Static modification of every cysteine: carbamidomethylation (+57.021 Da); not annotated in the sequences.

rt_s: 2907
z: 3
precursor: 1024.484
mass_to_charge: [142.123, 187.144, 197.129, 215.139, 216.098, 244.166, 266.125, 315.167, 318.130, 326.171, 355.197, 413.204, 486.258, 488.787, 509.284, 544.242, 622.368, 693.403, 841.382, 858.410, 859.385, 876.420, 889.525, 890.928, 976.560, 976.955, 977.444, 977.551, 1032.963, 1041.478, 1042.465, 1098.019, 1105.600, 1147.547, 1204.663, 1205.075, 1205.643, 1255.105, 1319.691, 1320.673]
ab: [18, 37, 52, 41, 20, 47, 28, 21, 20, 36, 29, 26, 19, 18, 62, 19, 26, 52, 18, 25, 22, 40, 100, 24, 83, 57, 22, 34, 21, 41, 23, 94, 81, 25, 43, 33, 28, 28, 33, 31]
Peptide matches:
1) LTESMTNVLEGDSMDQDVESPVAIHQPK isolated at M+1 (90%)
Modifications: none | Molecular formula: C128H208N34O49S2 | Share of listed intensity explained: 85% | Source protein: G protein-activated inward rectifier potassium channel 2 (KCNJ6, P48051) | Location: 4-31 | Protein's organism: Homo sapiens | Order taken from the database: L1-T2, E3-M5, T6-N7, G11-D12, S13-Q16, P21-V22, H25-Q26, P27-K28
Fragment matches: 187.14 -> a(2), 197.13 -> b(2)-H2O, 215.14 -> b(2), 216.10 -> int TN, 244.17 -> y(2), 266.13 -> int HQ, 315.17 -> int TNV, 318.13 -> int TES, 326.17 -> b(3)-H2O, 355.20 -> y(3)-NH3, 413.20 -> b(4)-H2O, 488.79 -> y(9)(2+), 509.28 -> y(4), 544.24 -> b(5)-H2O, 622.37 -> y(5), 693.40 -> y(6), 858.41 -> b(8)-H2O, 859.39 -> b(8)-NH3, 876.42 -> b(8), 889.53 -> y(8), 890.93 -> y(16)(2+), 976.56 -> y(9), 976.96 -> y(18)(2+), 1032.96 -> y(19)-NH3(2+), 1041.48 -> y(19)(2+), 1098.02 -> y(20)(2+), 1105.60 -> y(10), 1147.55 -> y(21)(2+), 1204.66 -> y(11), 1255.11 -> y(23)(2+), 1319.69 -> y(12)

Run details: The sample was obtained from Homo sapiens. Proteins were proteolysed with trypsin. Which fragmentation method? HCD.